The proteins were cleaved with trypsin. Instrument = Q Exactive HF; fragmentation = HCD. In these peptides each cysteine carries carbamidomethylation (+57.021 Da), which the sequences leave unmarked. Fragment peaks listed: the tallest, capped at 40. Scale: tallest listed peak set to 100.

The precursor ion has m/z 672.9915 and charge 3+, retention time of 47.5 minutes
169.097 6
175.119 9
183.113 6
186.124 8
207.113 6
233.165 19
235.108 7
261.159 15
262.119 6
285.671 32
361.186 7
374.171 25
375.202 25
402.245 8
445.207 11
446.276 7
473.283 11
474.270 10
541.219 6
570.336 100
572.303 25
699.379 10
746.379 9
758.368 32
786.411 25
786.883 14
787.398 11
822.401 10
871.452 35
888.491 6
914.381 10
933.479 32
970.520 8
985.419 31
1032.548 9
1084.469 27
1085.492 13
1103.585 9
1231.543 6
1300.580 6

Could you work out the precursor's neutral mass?
From (m/z − 1.00728) × 3 we get 2015.953 Da.

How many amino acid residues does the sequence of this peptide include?
18 residues long.

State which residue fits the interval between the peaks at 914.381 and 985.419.
For a gap of 71.038, the match is alanine (A), with residue mass 71.037.

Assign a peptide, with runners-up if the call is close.
(pyro)-QVYACATHAVFSEPAINR (confidence 99%)

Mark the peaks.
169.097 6 internal PA
175.119 9 y1
183.113 6 a2
186.124 8 none
207.113 6 internal YA-CO
233.165 19 none
235.108 7 internal YA
261.159 15 none
262.119 6 none
285.671 32 y5 2+
361.186 7 none
374.171 25 b3
375.202 25 none
402.245 8 y3
445.207 11 b4
446.276 7 none
473.283 11 y4
474.270 10 none
541.219 6 none
570.336 100 y5
572.303 25 none
699.379 10 y6
746.379 9 none
758.368 32 none
786.411 25 y7
786.883 14 y14 2+
787.398 11 none
822.401 10 y15 2+
871.452 35 none
888.491 6 none
914.381 10 b8
933.479 32 y8
970.520 8 none
985.419 31 b9
1032.548 9 y9
1084.469 27 none
1085.492 13 none
1103.585 9 y10
1231.543 6 none
1300.580 6 b12-H2O
Likely co-fragmented peptide: IFNVLGEPVDNK, charge 2, m/z 672.86; its peaks: 261.159 -> b2 | 375.202 -> b3 | 474.270 -> b4 | 572.303 -> y5 | 758.368 -> y7 | 871.452 -> y8 | 970.520 -> y9